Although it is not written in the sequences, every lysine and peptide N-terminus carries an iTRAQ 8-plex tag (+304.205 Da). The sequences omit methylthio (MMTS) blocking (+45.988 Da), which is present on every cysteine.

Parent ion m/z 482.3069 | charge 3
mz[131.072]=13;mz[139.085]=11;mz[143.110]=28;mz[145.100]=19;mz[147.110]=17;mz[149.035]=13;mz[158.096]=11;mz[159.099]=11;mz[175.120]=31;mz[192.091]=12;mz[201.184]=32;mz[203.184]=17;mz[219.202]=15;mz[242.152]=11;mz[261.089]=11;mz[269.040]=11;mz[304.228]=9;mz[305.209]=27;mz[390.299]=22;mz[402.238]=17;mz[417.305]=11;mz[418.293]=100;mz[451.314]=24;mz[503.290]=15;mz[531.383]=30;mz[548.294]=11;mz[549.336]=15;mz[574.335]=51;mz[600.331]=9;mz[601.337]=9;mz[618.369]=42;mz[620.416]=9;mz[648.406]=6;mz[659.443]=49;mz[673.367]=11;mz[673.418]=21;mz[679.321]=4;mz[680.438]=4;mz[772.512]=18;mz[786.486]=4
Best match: ILQLVATGAVR 99%
Mods: only the fixed ones; Formula: C58[13C]7H117N18[15N]O17; Calculated mass: 1443.9080 Da; Matched intensity: 43%; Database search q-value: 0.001; From protein: Glutamine--tRNA ligase (QARS1, P47897); Protein's organism: Homo sapiens; Observed mass: 1443.899 Da; Residues whose order the peaks leave open: T7-V10
Identified fragments:
175.120 → y(1)
503.290 → y(5)
574.335 → y(6)
786.486 → y(8)
418.293 → b(1)
531.383 → b(2)
659.443 → b(3)
772.512 → b(4)
390.299 → a(1)
242.152 → int. LQ

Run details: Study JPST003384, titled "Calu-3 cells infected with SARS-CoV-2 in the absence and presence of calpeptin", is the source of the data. The origin of the sample is Homo sapiens. Cell lysate proteins digested and fractionated (apparently cation exchange, CEX fractions); 85 min LC gradient on a TripleTOF 5600. Experimental condition: strain: Calu-3; material: cells. The sample was digested using trypsin. MS instrument: TripleTOF 5600.